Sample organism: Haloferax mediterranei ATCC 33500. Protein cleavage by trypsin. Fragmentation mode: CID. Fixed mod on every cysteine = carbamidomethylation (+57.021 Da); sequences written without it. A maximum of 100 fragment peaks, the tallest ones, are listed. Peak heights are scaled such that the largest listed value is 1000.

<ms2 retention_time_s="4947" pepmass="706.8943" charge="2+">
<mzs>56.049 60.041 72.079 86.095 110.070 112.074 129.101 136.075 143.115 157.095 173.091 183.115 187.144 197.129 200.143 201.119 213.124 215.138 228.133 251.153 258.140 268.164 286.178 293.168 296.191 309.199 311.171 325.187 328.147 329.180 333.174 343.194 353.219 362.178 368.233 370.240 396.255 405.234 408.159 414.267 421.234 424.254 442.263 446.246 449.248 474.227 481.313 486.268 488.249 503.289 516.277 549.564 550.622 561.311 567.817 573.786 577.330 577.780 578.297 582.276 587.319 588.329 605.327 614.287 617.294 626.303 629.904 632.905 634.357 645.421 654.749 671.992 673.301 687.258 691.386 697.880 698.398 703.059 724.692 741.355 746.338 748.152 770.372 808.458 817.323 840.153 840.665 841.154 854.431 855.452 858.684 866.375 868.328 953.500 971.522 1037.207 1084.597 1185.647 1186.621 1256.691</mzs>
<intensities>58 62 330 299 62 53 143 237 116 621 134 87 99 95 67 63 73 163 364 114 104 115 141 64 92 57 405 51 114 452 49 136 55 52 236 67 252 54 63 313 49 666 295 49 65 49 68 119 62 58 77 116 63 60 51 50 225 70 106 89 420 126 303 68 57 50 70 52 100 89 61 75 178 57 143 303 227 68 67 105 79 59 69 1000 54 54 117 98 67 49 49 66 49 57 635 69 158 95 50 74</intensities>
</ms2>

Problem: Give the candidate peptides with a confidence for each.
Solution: GVATLYPETIHIV
Probability: 0.99

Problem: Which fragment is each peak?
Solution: 72.08 (Imm-V) | 86.10 (Imm-L/I) | 110.07 (Imm-H) | 129.10 (a2) | 136.08 (Imm-Y) | 157.10 (b2) | 173.09 (int. AT) | 187.14 (int. TL-28) | 197.13 (int. TL-18) | 215.14 (int. TL) | 228.13 (b3) | 311.17 (b4-18) | 328.15 (int. PET) | 329.18 (b4) | 368.23 (y3) | 414.27 (a5) | 424.25 (b5-18) | 442.26 (b5) | 481.31 (y4) | 486.27 (y8(2+)) | 577.33 (a6) | 587.32 (b6-18) | 605.33 (b6) | 697.88 (parent-18(2+)) | 808.46 (y7) | 953.50 (y8-18) | 971.52 (y8) | 1084.60 (y9) | 1185.65 (y10) | 1256.69 (y11)

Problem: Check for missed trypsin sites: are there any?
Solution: None were missed.

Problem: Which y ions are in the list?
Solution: y3, y4, y7, y8, y9, y10 and y11.

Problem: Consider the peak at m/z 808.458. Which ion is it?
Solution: The signal at m/z 808.458 corresponds to y7, namely the last 7 residues (PETIHIV), charge 1+.